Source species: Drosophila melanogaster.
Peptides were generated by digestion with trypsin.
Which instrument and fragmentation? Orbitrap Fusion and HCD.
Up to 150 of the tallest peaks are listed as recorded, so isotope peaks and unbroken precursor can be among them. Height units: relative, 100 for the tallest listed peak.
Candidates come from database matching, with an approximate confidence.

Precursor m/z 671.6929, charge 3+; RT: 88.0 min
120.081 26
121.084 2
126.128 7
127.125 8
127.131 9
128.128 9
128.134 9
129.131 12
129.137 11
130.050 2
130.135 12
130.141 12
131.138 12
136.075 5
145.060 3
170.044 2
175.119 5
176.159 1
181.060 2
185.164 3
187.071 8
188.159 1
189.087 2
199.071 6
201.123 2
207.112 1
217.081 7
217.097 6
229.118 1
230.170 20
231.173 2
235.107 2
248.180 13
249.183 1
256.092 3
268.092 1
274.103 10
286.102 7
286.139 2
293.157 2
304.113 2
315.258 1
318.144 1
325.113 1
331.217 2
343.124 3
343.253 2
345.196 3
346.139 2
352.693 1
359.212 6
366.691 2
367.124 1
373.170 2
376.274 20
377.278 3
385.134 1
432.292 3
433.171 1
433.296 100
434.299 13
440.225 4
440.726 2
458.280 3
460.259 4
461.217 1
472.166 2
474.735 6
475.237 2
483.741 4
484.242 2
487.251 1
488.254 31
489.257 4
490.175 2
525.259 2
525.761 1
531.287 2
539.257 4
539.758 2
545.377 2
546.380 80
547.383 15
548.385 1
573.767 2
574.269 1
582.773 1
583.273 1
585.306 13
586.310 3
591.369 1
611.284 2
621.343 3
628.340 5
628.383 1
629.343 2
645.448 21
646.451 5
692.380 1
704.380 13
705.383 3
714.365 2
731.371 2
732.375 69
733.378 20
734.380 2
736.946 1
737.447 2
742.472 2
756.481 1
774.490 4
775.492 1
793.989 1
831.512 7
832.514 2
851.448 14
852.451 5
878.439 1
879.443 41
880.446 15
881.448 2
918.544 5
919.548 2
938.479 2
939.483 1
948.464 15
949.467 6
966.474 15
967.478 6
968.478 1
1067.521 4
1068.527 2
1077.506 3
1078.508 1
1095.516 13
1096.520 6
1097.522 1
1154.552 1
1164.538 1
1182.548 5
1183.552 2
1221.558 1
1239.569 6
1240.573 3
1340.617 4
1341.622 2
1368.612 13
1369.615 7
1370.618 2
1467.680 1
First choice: [TMT6plex]-EEPFFSESGEVIGK[TMT6plex] [0.99]
Molecular formula: C86[13C]8H143N17[15N]2O29
Theoretical neutral mass: 2012.0508 Da
Mass error: +3.0 ppm
Matched intensity: 87%
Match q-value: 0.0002
From protein: Serine protease inhibitor 77Ba (Spn77Ba, Q0E8C8)
Protein's organism: Drosophila melanogaster
Precursor neutral mass: 2012.057 Da
Order taken from the database: none
Peaks accounted for: 376.274 (y1 +K[TMT6plex]), 433.296 (y2 +G), 546.380 (y3 +I), 645.448 (y4 +V), 774.490 (y5 +E), 831.512 (y6 +G), 918.544 (y7 +S), 359.212 (b1 +[TMT6plex]-E), 488.254 (b2 +E), 585.306 (b3 +P), 732.375 (b4 +F), 879.443 (b5 +F), 966.474 (b6 +S), 1095.516 (b7 +E), 1182.548 (b8 +S), 1239.569 (b9 +G), 1368.612 (b10 +E), 1467.680 (b11 +V), 756.481 (y5-H2O), 714.365 (b4-H2O), 948.464 (b6-H2O), 1077.506 (b7-H2O), 1164.538 (b8-H2O), 1221.558 (b9-H2O), 331.217 (a1), 460.259 (a2), 704.380 (a4), 851.448 (a5), 938.479 (a6), 1067.521 (a7), 1154.552 (a8), 1340.617 (a10), 145.060 (int. SG), 187.071 (int. GE), 189.087 (int. SE-CO), 199.071 (int. SE-H2O), 201.123 (int. EV-CO), 207.112 (int. FS-CO), 217.081 (int. SE), 217.097 (int. FS-H2O), 229.118 (int. EV), 235.107 (int. FS), 256.092 (int. ESG-H2O), 274.103 (int. ESG), 286.102 (int. SES-H2O), 286.139 (int. GEV), 304.113 (int. SES), 373.170 (int. SGEV), 120.081 (Imm-F), 230.170 (cleaved tag), 126.128 (tag reporter), 127.125 (tag reporter), 127.131 (tag reporter), 128.128 (tag reporter), 128.134 (tag reporter), 129.131 (tag reporter), 129.137 (tag reporter), 130.135 (tag reporter), 130.141 (tag reporter), 131.138 (tag reporter), 121.084 (Imm-F M+1), 231.173 (cleaved tag M+1), 377.278 (y1 M+1), 434.299 (y2 M+1), 489.257 (b2 M+1), 547.383 (y3 M+1), 548.385 (y3 M+2), 586.310 (b3 M+1), 646.451 (y4 M+1), 705.383 (a4 M+1), 733.378 (b4 M+1), 734.380 (b4 M+2), 775.492 (y5 M+1), 832.514 (y6 M+1), 852.451 (a5 M+1), 880.446 (b5 M+1), 881.448 (b5 M+2), 919.548 (y7 M+1), 939.483 (a6 M+1), 949.467 (b6-H2O M+1), 967.478 (b6 M+1), 968.478 (b6 M+2), 1068.527 (a7 M+1), 1078.508 (b7-H2O M+1), 1096.520 (b7 M+1), 1097.522 (b7 M+2), 1183.552 (b8 M+1), 1240.573 (b9 M+1), 1341.622 (a10 M+1), 1369.615 (b10 M+1), 1370.618 (b10 M+2)